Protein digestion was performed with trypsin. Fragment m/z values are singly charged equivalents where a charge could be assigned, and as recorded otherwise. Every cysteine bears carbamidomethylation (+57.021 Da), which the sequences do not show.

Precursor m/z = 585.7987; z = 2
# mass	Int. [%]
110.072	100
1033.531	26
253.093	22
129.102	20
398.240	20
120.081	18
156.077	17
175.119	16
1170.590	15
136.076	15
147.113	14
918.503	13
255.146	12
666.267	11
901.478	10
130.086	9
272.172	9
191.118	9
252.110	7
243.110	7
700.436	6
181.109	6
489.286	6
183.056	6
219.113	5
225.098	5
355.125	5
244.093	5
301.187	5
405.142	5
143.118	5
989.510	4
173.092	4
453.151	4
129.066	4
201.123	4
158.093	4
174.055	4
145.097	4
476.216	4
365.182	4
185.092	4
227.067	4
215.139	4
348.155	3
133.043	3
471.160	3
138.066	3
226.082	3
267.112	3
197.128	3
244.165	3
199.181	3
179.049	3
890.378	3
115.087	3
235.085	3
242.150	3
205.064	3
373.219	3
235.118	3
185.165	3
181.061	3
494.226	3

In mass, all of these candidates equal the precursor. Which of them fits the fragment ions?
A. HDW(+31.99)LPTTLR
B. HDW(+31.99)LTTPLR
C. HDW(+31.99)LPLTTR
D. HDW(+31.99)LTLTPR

D. Matching b and y ions: 6 for A, 6 for B, 6 for C and 8 for D.

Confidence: high
Fragment ions: 110.072 -> Imm-H; 1033.531 -> y8; 253.093 -> b2; 175.119 -> y1; 1170.590 -> precursor; 918.503 -> y7; 255.146 -> y2-17; 901.478 -> y7-17; 272.172 -> y2; 700.436 -> y6; 225.098 -> a2; 453.151 -> b3-18; 158.093 -> y1-17; 215.139 -> int(LT); 471.160 -> b3; 197.128 -> int(LT-18); 235.085 -> b2-18; 373.219 -> y3